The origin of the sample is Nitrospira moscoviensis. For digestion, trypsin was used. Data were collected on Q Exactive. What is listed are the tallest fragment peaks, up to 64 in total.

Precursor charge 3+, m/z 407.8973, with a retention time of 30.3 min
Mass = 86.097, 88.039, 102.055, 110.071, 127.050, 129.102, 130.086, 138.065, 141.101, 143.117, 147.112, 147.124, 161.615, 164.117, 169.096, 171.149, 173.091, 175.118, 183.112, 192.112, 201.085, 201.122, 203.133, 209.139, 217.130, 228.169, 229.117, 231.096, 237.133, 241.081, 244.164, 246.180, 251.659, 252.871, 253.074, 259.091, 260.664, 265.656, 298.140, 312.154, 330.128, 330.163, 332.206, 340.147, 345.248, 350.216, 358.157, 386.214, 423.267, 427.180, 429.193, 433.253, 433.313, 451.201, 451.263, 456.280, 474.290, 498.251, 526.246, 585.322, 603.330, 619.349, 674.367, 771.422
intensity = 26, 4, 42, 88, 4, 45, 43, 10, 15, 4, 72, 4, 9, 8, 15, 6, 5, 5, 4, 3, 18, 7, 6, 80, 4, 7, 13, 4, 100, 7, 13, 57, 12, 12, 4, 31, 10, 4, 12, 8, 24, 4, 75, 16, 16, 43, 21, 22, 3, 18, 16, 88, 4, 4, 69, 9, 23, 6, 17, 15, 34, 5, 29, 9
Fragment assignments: 147.112 y1 +K, 246.180 y2 +V, 345.248 y3 +V, 474.290 y4 +E, 603.330 y5 +E, 674.367 y6 +A, 771.422 y7 +P, 386.214 y7(2+), 237.133 b2 +HV, 350.216 b3 +L, 451.263 b4 +T, 619.349 b6 +PA, 129.102 y1-18, 130.086 y1-17, 228.169 y2-18, 456.280 y4-18, 585.322 y5-18, 332.206 b3-18, 433.253 b4-18, 217.130 b4-18(2+), 265.656 b5-18(2+), 209.139 a2, 423.267 a4, 141.101 PA-28 internal, 169.096 PA internal, 173.091 AE-28 internal, 201.085 AE internal, 201.122 EV-28 internal, 229.117 EV internal, 231.096 EE-28 internal, 241.081 EE-18 internal, 259.091 EE internal, 298.140 PAE internal, 330.128 AEE internal, 340.147 EEV-18 internal, 358.157 EEV internal, 427.180 PAEE internal, 429.193 AEEV internal, 526.246 PAEEV internal, 86.097 L/I immonium, 102.055 E immonium, 110.071 H immonium
Putative IDs:
#1 HVLTPAEEVVK, 99%
Molecular formula: C55H92N14O17
Calculated mass: 1220.6765 Da
Precursor error: -5.2 ppm
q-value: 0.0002
From protein: DUF465 domain-containing protein (NITMOv2_1470, A0A0K2GBD3)
Position in protein: 39-49
Residues the ladder does not order: H1-V2